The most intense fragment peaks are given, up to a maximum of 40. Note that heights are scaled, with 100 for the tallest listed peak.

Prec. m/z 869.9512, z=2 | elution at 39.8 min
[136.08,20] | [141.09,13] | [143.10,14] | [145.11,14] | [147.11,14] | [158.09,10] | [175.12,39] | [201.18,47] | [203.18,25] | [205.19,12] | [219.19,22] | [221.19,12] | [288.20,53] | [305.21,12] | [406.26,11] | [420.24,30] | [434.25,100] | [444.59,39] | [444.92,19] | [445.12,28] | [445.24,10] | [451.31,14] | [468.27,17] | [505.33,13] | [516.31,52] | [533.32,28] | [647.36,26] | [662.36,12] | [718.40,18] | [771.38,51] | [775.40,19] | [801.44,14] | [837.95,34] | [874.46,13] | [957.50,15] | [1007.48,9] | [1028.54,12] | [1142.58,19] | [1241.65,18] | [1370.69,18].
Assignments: 175.12 y(1) +R, 288.20 y(2) +L, 516.31 y(4) +VE, 775.40 y(7) +GSD, 874.46 y(8) +V, 434.25 b(1) +[iTRAQ8plex]-E, 533.32 b(2) +V, 647.36 b(3) +N, 718.40 b(4) +A, 158.09 y(1)-NH3, 957.50 y(9)-CH4SO, 1028.54 y(10)-CH4SO, 1142.58 y(11)-CH4SO, 1241.65 y(12)-CH4SO, 801.44 b(5)-CH4SO, 406.26 a(1), 505.33 a(2), 837.95 p-CH4SO(2+), 305.21 whole tag
Interpretation: [iTRAQ8plex]-EVNAM[Oxidation]VGSDVELR, 99%
Modified residues: an iTRAQ 8-plex tag on the N-terminus and oxidation on M5 | Elemental formula: C65[13C]7H123N20[15N]O26S | Calculated monoisotopic mass: 1737.8874 Da | Mass error: +0.3 ppm | Share of listed intensity explained: 54% | Order not fixed by the main ion series: G7-D9, V10-E11

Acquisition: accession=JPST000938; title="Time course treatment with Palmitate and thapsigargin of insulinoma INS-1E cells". Sample origin: Rattus rattus. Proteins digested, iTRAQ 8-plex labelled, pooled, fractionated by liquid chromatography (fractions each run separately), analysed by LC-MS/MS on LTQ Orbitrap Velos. Conditions of this sample: material: INS-1E insulinoma cells; strain: INS-1E. Peptides were produced with trypsin as the protease. Instrument: LTQ Orbitrap Velos (fragmentation by HCD).